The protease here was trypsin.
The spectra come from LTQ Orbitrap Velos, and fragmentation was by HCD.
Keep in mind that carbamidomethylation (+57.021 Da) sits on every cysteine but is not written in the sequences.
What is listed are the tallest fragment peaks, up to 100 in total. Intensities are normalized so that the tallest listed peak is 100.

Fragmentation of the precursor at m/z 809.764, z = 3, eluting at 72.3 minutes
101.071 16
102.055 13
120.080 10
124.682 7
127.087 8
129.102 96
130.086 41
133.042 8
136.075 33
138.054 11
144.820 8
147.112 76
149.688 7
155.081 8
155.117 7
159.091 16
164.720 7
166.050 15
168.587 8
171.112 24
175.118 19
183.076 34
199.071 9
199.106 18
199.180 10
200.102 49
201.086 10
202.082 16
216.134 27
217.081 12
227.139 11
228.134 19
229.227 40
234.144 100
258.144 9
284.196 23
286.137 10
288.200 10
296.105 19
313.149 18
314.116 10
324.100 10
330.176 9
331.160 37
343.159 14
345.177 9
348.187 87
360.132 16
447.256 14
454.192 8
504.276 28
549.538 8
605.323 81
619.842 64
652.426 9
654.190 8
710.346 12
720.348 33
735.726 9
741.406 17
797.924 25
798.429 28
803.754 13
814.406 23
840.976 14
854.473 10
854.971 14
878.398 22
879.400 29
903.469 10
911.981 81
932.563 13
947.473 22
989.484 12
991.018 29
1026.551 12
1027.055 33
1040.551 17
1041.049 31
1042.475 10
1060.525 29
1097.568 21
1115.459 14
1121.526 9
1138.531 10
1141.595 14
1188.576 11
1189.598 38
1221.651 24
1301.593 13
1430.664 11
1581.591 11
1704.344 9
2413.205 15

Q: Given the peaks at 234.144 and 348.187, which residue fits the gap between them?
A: The gap is 114.043, which matches asparagine (N), residue mass 114.043.

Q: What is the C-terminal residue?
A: That is lysine (K).

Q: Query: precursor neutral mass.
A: Taking the proton mass 1.00728 off the m/z and then multiplying by 3 gives 2426.270 Da.

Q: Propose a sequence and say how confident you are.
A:
1. [Acetyl]-ALLRRPTVSSDLENIDTGVNSK	high

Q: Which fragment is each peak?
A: immonium E = 102.055; y1-H2O = 129.102; y1-NH3 = 130.086; y1 = 147.112; internal-PT-CO = 171.112; internal-DT-H2O = 199.071; internal-PT = 199.106; internal-NS = 202.082; y2-H2O = 216.134; internal-DT = 217.081; b2 = 227.139; internal-NI = 228.134; y2 = 234.144; internal-TGV = 258.144; y3-H2O = 330.176; y3-NH3 = 331.160; internal-NID = 343.159; y3 = 348.187; y4 = 447.256; y5 = 504.276; y6 = 605.323; b11(2+) = 619.842; b5 = 652.426; y7 = 720.348; b14(2+) = 797.924; b14(2+) 13C = 798.429; prec-H2O(3+) = 803.754; b15(2+) = 854.473; b15(2+) 13C = 854.971; b16-NH3(2+) = 903.469; b16(2+) = 911.981; b8-NH3 = 932.563; y9 = 947.473; b18(2+) = 991.018; b19(2+) = 1040.551; b19(2+) 13C = 1041.049; b20(2+) = 1097.568; y11 = 1189.598; b11-NH3 = 1221.651

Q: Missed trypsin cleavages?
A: Cleavage was missed after R4, for a total of 1.